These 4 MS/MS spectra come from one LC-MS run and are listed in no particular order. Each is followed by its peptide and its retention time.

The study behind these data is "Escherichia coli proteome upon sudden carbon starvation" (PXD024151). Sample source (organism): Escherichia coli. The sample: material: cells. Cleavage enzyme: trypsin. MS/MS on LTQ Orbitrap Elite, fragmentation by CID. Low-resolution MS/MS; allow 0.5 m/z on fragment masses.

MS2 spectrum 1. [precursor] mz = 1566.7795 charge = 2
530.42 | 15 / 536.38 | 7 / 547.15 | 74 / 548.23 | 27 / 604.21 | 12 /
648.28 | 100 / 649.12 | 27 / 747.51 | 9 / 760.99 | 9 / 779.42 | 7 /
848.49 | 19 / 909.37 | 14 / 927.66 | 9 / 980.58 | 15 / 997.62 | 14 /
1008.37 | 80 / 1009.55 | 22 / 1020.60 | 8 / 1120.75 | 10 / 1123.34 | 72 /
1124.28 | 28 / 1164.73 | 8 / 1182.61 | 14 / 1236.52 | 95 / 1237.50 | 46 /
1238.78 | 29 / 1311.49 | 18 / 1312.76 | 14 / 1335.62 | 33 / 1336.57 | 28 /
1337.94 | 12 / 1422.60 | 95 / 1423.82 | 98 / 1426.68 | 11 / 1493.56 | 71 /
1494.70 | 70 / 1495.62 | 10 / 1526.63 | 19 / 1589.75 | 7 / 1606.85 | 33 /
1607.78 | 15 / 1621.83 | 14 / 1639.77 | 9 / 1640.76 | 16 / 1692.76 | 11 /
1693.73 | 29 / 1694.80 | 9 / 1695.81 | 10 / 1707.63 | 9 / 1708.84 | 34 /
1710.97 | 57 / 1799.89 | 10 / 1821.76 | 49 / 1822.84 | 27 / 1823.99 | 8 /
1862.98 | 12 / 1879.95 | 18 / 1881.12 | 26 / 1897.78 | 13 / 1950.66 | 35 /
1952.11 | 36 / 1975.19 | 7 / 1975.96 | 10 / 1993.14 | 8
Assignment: NLEITQNLAGGAENTLASVLDC[Carbamidomethyl]TVTPMGSR
Chance of being right: 99%
Competing matches: -
Explained peaks: y5 (547.15) | y5 isotope (548.23) | y6 (648.28) | y6 isotope (649.12) | y7 (747.51) | y8 (848.49) | b8-NH3 (909.37) | b9-NH3 (980.58) | b9 (997.62) | y9 (1008.37) | y9 isotope (1009.55) | y10 (1123.34) | y10 isotope (1124.28) | b12 (1182.61) | y11 (1236.52) | y11 isotope (1237.50) | b13 (1311.49) | y12 (1335.62) | y12 isotope (1336.57) | y13 (1422.60) | y14 (1493.56) | y14 isotope (1494.70) | b15 (1526.63) | y15-NH3 (1589.75) | y15 (1606.85) | y15 isotope (1607.78) | b16-H2O (1621.83) | b16 (1639.77) | b17-H2O (1692.76) | b17-NH3 (1693.73) | b17-NH3 isotope (1694.80) | y16 (1707.63) | b17 (1710.97) | y17 (1821.76) | y17 isotope (1822.84) | b19-NH3 (1879.95) | b19-NH3 isotope (1881.12) | y18 (1950.66) | b20-NH3 (1993.14)
Elution time: 150.1 minutes

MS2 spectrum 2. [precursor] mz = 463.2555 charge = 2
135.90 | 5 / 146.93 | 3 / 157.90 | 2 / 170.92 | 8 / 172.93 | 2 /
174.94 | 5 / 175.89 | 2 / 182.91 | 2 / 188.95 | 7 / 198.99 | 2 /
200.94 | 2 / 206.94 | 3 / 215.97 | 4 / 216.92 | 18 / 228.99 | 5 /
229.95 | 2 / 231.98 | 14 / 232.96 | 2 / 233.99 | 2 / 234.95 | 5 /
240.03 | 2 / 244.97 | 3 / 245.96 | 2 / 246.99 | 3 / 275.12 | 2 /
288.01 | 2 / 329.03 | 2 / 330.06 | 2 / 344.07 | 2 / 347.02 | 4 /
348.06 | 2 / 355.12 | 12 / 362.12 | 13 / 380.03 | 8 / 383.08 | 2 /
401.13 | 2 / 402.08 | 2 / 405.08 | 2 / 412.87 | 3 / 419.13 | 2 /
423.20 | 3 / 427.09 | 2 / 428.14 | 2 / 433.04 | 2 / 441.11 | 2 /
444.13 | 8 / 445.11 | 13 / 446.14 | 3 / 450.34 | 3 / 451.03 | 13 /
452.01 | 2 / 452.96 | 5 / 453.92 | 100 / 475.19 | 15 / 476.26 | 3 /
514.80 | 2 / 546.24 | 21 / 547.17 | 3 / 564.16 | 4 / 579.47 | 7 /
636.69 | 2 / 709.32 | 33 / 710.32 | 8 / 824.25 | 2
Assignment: TDYAISKK
Chance of being right: 99%
Competing matches: -
Explained peaks: imm. Y (135.90) | y1 (146.93) | a2 (188.95) | b2 (216.92) | y2 (275.12) | y6^2 (355.12) | y3 (362.12) | b3 (380.03) | b4-H2O (433.04) | b4 (451.03) | b4 isotope (452.01) | parent-H2O^2 (453.92) | y4 (475.19) | y4 isotope (476.26) | y5 (546.24) | y5 isotope (547.17) | b5 (564.16) | y6 (709.32) | y6 isotope (710.32) | y7 (824.25)
Elution time: 14.9 minutes

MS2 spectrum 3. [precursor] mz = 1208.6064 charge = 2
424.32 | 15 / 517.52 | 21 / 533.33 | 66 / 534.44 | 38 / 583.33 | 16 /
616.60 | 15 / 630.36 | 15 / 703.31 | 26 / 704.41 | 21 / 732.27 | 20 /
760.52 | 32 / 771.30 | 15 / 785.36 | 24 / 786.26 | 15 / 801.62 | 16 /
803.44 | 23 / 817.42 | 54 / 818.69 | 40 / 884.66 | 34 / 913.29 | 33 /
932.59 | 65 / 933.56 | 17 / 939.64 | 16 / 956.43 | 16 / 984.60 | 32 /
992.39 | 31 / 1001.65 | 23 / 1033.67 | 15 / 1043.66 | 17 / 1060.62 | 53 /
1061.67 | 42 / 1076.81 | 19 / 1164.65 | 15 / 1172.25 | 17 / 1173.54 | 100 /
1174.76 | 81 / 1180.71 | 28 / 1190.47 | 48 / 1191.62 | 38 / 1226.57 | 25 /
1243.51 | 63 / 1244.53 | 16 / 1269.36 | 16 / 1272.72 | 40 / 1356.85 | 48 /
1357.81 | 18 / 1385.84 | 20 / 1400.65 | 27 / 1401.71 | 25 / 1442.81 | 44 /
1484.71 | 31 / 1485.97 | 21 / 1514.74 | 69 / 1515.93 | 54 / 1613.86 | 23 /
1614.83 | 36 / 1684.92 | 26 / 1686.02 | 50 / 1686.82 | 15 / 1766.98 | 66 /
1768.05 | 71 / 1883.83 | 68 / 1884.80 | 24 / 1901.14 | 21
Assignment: SAEEMALAVNQVIQDGGGLC[Carbamidomethyl]VVR
Chance of being right: 99%
Competing matches: -
Explained peaks: y4 (533.33) | y6 (703.31) | b7 (732.27) | y7 (760.52) | b8-H2O (785.36) | b8-H2O isotope (786.26) | b8 (803.44) | y8 (817.42) | y9 (932.59) | y9 isotope (933.56) | y10 (1060.62) | y10 isotope (1061.67) | y11 (1173.54) | b12-NH3 (1226.57) | b12 (1243.51) | b12 isotope (1244.53) | y12 (1272.72) | b13 (1356.85) | b13 isotope (1357.81) | y13 (1400.65) | y13 isotope (1401.71) | b14 (1484.71) | y14 (1514.74) | y14 isotope (1515.93) | y15 (1613.86) | y16 (1684.92) | b19 (1883.83) | b19 isotope (1884.80)
Elution time: 144.6 minutes

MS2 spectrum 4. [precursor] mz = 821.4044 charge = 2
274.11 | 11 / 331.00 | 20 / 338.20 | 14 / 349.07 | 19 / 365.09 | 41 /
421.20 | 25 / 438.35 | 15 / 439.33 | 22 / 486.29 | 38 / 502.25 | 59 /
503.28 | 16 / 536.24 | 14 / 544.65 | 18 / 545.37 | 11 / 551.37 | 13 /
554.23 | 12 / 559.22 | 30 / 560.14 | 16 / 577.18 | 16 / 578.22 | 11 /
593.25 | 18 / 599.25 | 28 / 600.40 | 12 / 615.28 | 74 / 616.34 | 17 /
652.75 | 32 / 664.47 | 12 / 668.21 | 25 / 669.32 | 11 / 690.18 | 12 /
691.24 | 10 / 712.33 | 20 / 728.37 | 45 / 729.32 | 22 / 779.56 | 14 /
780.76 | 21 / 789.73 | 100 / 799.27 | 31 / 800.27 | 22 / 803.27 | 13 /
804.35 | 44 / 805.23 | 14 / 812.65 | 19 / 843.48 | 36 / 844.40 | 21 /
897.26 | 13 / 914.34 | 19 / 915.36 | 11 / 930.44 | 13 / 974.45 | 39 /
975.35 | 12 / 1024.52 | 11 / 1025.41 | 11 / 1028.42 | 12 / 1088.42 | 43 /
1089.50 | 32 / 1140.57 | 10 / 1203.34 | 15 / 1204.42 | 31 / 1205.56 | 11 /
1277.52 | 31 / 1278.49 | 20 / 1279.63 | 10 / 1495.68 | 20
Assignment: [Gln->pyro-Glu]-QLLTDNMDILHAM[Oxidation]K
Chance of being right: 99%
Competing matches: -
Explained peaks: b3 (338.20) | y3 (365.09) | b4-H2O (421.20) | b4 (439.33) | y4 (502.25) | y4 isotope (503.28) | b5-H2O (536.24) | y9^2 (544.65) | b5 (554.23) | y5 (615.28) | y5 isotope (616.34) | y11^2 (652.75) | b6 (668.21) | b6 isotope (669.32) | y6 (728.37) | y6 isotope (729.32) | b7 (799.27) | parent-H2O^2 (812.65) | y7 (843.48) | y7 isotope (844.40) | b8-NH3 (897.26) | b8 (914.34) | b8 isotope (915.36) | y8 (974.45) | y8 isotope (975.35) | y9 (1088.42) | y9 isotope (1089.50) | b10 (1140.57) | y10 (1203.34) | b11 (1277.52) | b11 isotope (1278.49) | b13 (1495.68)
Elution time: 121.9 minutes